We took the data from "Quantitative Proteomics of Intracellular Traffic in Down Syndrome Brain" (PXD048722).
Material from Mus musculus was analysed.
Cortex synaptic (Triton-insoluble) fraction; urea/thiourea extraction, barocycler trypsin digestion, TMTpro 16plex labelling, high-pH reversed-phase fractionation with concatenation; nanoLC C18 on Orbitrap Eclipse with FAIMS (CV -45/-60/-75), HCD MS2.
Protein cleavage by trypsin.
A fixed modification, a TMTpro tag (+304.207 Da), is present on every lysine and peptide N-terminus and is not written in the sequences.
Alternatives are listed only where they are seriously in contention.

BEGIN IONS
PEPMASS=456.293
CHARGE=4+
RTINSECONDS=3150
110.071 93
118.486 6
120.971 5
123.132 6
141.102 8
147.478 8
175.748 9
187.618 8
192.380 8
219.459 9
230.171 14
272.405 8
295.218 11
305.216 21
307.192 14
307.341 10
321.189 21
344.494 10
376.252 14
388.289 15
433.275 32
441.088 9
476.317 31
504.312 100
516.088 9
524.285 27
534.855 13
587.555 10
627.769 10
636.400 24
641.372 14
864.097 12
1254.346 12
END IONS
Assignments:
- immonium H, 110.07
- cleaved tag, 305.22
- b4^2, 321.19
- b1, 376.25
- b2, 433.28
- a3, 476.32
- b3, 504.31
- y5^2, 534.86
- y4, 636.40
- b4, 641.37
Top hit: AGAHLKGGAK, 0.99
Chemical formula: C63[13C]21H143N17[15N]6O20 | Residues whose order the peaks leave open: G7-K10